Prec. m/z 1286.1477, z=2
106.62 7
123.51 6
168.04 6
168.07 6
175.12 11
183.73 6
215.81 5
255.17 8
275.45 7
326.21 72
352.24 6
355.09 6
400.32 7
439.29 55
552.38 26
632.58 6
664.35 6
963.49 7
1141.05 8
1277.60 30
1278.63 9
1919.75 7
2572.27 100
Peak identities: y1 +R at 175.12 | y6 at 664.35 | y9 +LGE at 963.49 | y12 +GEQ at 1277.60 | b2 +(+27.99)-LI at 255.17 | b3 +A at 326.21 | b4 +L at 439.29 | b5 +L at 552.38
Putative peptide: (+27.99)-LIALLANGEFHSGEQLGETLGMSR (0.40)
Observed mass: 2570.281 Da

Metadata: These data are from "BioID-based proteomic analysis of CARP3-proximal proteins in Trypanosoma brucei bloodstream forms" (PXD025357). Species of origin: Trypanosoma brucei. Sample conditions: material: cells; time: bloodstream form. The protease here was trypsin. The mass spectrometer used for acquisition was Q Exactive. Fragment peaks have been charge-reduced to 1+ wherever their charge could be determined.